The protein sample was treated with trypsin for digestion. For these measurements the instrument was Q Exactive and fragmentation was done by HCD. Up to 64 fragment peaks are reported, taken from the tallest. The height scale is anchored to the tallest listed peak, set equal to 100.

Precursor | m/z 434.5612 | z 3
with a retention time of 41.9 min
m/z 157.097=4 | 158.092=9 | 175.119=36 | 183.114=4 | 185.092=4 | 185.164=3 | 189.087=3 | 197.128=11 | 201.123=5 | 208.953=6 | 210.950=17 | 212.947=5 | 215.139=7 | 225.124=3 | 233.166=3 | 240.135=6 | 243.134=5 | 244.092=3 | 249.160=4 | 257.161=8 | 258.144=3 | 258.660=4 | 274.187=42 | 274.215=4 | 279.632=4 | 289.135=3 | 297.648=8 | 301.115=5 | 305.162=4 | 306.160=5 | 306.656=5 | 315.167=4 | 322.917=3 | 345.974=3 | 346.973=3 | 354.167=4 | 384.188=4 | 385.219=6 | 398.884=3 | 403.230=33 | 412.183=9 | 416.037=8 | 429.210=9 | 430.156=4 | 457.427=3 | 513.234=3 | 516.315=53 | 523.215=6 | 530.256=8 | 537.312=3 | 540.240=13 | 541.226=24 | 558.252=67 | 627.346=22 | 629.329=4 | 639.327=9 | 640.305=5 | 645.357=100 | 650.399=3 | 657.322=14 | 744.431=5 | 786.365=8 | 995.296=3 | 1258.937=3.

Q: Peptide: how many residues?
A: Length: 11 residues.

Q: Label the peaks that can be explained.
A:
ion	m/z
y1-NH3+	158.09
y1+	175.12
internal EI-CO	215.14
internal EI-H2O	225.12
b2-H2O+	240.14
internal EI	243.13
internal NE	244.09
y2-NH3+	257.16
b2+	258.14
y4++	258.66
y2+	274.19
b5++	279.63
internal EGN	301.12
b3+	315.17
y3-H2O+	385.22
y3+	403.23
b4-NH3+	412.18
b4+	429.21
internal EGNE	430.16
y4+	516.32
a5+	530.26
b5-H2O+	540.24
b5-NH3+	541.23
b5+	558.25
y5-H2O+	627.35
a6+	629.33
y5+	645.36
b6+	657.32
y6+	744.43
b7+	786.37

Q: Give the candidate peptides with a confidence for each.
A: KEGNEVEIEVR
Chance of being right: 0.99

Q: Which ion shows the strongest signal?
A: Assignment for m/z 645.357: y5+, i.e. the last 5 residues (EIEVR), charge 1+.